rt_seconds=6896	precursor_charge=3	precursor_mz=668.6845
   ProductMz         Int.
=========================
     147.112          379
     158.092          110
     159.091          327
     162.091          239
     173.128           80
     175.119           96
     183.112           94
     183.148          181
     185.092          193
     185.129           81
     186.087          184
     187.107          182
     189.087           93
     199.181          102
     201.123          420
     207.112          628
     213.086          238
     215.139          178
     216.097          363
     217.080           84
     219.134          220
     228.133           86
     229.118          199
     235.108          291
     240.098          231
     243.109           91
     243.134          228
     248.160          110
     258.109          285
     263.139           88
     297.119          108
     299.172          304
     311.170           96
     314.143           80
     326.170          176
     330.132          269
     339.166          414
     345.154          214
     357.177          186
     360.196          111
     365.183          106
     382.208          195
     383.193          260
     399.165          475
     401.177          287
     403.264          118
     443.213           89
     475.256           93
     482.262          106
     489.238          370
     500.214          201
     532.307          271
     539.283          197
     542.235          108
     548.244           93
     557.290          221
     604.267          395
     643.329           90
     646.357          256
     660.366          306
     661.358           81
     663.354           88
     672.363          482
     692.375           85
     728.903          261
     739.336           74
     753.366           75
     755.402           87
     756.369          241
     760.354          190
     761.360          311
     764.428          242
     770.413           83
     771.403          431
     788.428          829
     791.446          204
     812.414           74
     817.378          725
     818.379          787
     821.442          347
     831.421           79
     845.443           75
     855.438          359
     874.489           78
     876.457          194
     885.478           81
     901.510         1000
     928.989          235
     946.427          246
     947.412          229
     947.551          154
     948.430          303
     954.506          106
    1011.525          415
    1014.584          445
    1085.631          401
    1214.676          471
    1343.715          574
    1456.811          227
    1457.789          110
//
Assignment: FSQNAIEEALIQQEQKK, 99%
Precursor error: -0.3 ppm | Explained intensity: 41% | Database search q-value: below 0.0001 | Species: Saccharomyces cerevisiae | Order not shown by the fragments: Q15-K16
Peaks accounted for: y1 = 147.112 | a2 = 207.112 | b2 = 235.108 | internal NAI = 299.172 | internal QNA = 314.143 | internal EEA = 330.132 | b3-18 = 345.154 | internal SQNA = 401.177 | y3 = 403.264 | internal AIEE = 443.213 | y4 = 532.307 | b5 = 548.244 | b6-18 = 643.329 | y5 = 660.366 | y11-18^2 = 663.354 | y11^2 = 672.363 | y12^2 = 728.903 | y13^2 = 764.428 | y6-18 = 770.413 | y6-17 = 771.403 | y6 = 788.428 | y14^2 = 821.442 | y15-18^2 = 876.457 | y15^2 = 885.478 | y7 = 901.510 | y16^2 = 928.989 | y8 = 1014.584 | y9 = 1085.631 | y10 = 1214.676 | y11 = 1343.715 | y12 = 1456.811

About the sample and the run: In terms of species, the sample is from Saccharomyces cerevisiae. Proteins were digested with trypsin. Spectrometer: Q Exactive.